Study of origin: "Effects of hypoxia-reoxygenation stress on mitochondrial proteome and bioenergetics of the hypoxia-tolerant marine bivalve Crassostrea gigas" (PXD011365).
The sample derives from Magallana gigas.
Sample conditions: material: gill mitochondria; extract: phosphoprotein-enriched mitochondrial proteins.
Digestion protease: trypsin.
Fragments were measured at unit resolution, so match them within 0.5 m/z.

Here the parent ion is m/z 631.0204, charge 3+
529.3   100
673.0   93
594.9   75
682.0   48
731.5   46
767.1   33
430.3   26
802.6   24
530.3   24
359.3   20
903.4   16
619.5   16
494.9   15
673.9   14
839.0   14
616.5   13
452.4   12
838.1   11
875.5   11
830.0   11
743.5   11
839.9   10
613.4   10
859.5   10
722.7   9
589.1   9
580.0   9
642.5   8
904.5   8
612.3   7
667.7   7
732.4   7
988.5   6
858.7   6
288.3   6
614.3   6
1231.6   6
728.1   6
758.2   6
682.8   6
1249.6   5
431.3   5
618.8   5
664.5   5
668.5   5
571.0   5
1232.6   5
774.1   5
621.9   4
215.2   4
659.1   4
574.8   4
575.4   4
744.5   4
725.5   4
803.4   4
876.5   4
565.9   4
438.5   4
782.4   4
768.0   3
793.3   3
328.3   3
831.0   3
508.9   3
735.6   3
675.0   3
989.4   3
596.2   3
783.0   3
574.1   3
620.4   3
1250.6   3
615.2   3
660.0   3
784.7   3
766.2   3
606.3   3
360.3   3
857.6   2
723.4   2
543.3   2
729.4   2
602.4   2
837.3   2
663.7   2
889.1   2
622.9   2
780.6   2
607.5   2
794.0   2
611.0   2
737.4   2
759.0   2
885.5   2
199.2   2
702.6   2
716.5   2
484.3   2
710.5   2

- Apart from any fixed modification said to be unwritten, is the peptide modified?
  Affirmative: carbamidomethylation on C10.

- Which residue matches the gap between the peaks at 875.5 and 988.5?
  Subtraction gives 113.0, which matches the residue mass of leucine or isoleucine (L/I) (113.1).

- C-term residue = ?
  The residue is arginine (R).

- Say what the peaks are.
  359.3 y3, 430.3 y4, 529.3 y5, 642.5 y6, 743.5 y7, 903.4 y8, 452.4 y8(2+), 508.9 y9(2+), 782.4 y14(2+), 839.0 y15(2+), 215.2 b2, 328.3 b3, 543.3 b5, 875.5 b8, 988.5 b9, 494.9 b9(2+), 1249.6 b11, 682.0 b12(2+), 731.5 b13(2+), 767.1 b14(2+), 802.6 b15(2+), 859.5 b16(2+), 830.0 y15-H2O(2+), 1231.6 b11-H2O, 616.5 b11-H2O(2+), 673.0 b12-H2O(2+), 722.7 b13-H2O(2+), 360.3 y3 M+1, 431.3 y4 M+1, 530.3 y5 M+1, 744.5 y7 M+1, 876.5 b8 M+1, 904.5 y8 M+1, 989.4 b9 M+1, 1250.6 b11 M+1

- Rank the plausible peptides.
  TLINTANFIC(cam)TIVAAIR 0.99

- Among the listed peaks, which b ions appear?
  b2, b3, b5, b8, b9, b11, b12, b13, b14, b15 and b16.

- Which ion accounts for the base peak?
  mz=529.3; ion=y5; description=the last 5 residues (VAAIR), charge 1+